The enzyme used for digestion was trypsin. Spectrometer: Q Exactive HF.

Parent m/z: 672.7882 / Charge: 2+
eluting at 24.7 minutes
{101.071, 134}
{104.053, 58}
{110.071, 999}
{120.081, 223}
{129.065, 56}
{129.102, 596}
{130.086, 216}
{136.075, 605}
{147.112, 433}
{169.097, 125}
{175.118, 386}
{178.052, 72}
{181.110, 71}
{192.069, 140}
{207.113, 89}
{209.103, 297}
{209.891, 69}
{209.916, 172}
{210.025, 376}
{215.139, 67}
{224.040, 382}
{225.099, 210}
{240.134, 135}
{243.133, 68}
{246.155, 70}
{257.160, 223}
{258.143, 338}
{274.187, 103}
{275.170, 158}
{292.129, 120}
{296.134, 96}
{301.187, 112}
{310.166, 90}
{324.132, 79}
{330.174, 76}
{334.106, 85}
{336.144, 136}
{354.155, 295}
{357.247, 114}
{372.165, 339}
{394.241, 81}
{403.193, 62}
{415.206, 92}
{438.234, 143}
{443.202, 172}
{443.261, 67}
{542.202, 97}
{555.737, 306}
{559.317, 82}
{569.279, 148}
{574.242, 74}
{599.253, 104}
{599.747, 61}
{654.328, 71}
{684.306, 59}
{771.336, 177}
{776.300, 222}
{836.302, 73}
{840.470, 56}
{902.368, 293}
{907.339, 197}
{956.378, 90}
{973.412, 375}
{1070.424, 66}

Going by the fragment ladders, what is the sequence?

The neutral mass of the precursor (m/z 672.7882, 2+) is 1343.562 Da.

y series, reading in from the C-terminus, initial value water plus a proton (19.018):
y1 147.112: +128.094 = K
y2 275.170: +128.058 = Q
y3 438.234: +163.064 = Y
y4 569.279: +131.045 = M
y5 684.306: +115.027 = D
y6 771.336: +87.030 = S
y7 902.368: +131.032 = M
y8 973.412: +71.044 = A
Remaining mass between the last y ion and MH+: 371.16 = a gap (residues unknown)

Series: b; read from: N-terminus; start: a proton (1.007):
b? 372.165: +371.158 = a gap (residues unknown)
b? 443.202: +71.037 = A
b? 574.242: +131.040 = M
b? 776.300: +202.058 = possibly A + M, or C + V, or D + S
b? 907.339: +131.039 = M
Between the last b ion and the whole peptide (MH+ - H2O): 419.22 = a gap (residues unknown)

These singly charged ions give only part of the sequence: [371.158 Da]AMSDMYQK.

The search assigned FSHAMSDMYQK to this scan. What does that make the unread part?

The gap of 371.158 is FSH, calculated 371.159.
Its calculated mass is 1343.564 Da, and the precursor gives 1343.562.

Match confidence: 99%
Annotation: 101.07: imm(Q), 104.05: imm(M), 110.07: imm(H), 120.08: imm(F), 129.10: y(1)-H2O, 130.09: y(1)-NH3, 136.08: imm(Y), 147.11: y(1), 207.11: a(2), 209.10: internal HA, 225.10: internal SH, 257.16: y(2)-H2O, 258.14: y(2)-NH3, 275.17: y(2), 292.13: internal YQ, 296.13: internal SHA, 334.11: internal MSD, 354.16: b(3)-H2O, 372.17: b(3), 415.21: a(4), 438.23: y(3), 443.20: b(4), 555.74: y(9)++, 569.28: y(4), 574.24: b(5), 599.25: y(10)++, 684.31: y(5), 771.34: y(6), 776.30: b(7), 902.37: y(7), 907.34: b(8), 956.38: y(8)-NH3, 973.41: y(8)